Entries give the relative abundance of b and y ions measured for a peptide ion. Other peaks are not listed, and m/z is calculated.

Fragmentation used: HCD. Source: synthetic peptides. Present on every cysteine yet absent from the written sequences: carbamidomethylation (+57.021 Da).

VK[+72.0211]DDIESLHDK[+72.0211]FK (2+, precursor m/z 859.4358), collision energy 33
- 147.113	12% <y1>
- 294.181	6% <y2>
- 300.192	28% <b2>
- 415.219	9% <b3>
- 430.206	5% <b7^2>
- 494.297	14% <y3>
- 530.246	18% <b4>
- 609.324	24% <y4>
- 643.330	3% <b5>
- 709.844	3% <y11^2>
- 746.383	29% <y5>
- 786.383	20% <b12^2>
- 809.902	16% <y12^2>
- 859.467	100% <y6>
- 946.499	24% <y7>
- 1075.542	31% <y8>
- 1188.626	14% <y9>
- 1224.574	3% <b10>
- 1418.680	47% <y11>
- 1424.690	4% <b11>

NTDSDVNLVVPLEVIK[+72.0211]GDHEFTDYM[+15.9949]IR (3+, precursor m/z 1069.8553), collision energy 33
- 175.119	64% <y1>
- 216.098	79% <b2>
- 288.203	30% <y2>
- 533.184	33% <b5>
- 598.302	20% <y4>
- 1027.499	18% <y16^2>
- 1076.025	100% <y17^2>
- 1125.559	36% <y18^2>
- 1399.595	50% <y11>
- 1599.711	27% <y12>

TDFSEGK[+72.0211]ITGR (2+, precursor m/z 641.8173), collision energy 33
- 175.119	11% <y1>
- 217.082	47% <b2>
- 232.140	14% <y2>
- 333.188	27% <y3>
- 364.150	10% <b3>
- 446.272	24% <y4>
- 451.182	4% <b4>
- 580.225	2% <b5>
- 646.388	12% <y5>
- 703.410	80% <y6>
- 832.452	54% <y7>
- 837.362	1% <b7>
- 919.484	100% <y8>
- 1066.553	42% <y9>
- 1181.580	7% <y10>

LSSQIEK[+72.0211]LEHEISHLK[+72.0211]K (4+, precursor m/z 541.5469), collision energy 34
- 147.113	46% <y1>
- 201.123	50% <b2>
- 299.190	9% <y4^2>
- 347.229	59% <y2>
- 355.201	6% <y8^3>
- 460.313	33% <y3>
- 532.298	40% <y8^2>
- 583.324	7% <y13^3>
- 596.820	15% <y9^2>
- 597.372	11% <y4>
- 653.362	43% <y10^2>
- 684.404	36% <y5>
- 753.420	82% <y11^2>
- 797.488	24% <y6>
- 817.941	100% <y12^2>
- 874.483	96% <y13^2>
- 926.531	34% <y7>
- 938.512	16% <y14^2>
- 1063.589	28% <y8>
- 1192.632	18% <y9>
- 1305.716	12% <y10>

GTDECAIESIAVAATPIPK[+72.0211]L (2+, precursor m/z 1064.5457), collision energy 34
- 159.076	1% <b2>
- 274.103	1% <b3>
- 332.218	15% <y2>
- 403.146	1% <b4>
- 429.271	100% <y3>
- 542.355	1% <y4>
- 563.177	1% <b5>
- 634.214	1% <b6>
- 639.408	6% <y5>
- 740.455	3% <y6>
- 747.298	1% <b7>
- 876.340	1% <b8>
- 882.529	1% <y8>

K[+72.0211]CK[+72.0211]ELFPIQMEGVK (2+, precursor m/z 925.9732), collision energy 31
- 147.113	19% <y1>
- 246.181	3% <y2>
- 303.203	17% <y3>
- 361.154	1% <b2>
- 432.245	19% <y4>
- 451.244	1% <y8^2>
- 563.286	27% <y5>
- 690.313	3% <b4>
- 691.344	27% <y6>
- 745.900	1% <y12^2>
- 774.875	7% <b11^2>
- 852.920	3% <b13^2>
- 901.481	100% <y8>
- 1047.518	1% <b7>
- 1048.550	51% <y9>
- 1161.634	26% <y10>
- 1290.676	18% <y11>
- 1490.792	16% <y12>
- 1548.744	1% <b11>
- 1605.765	1% <b12>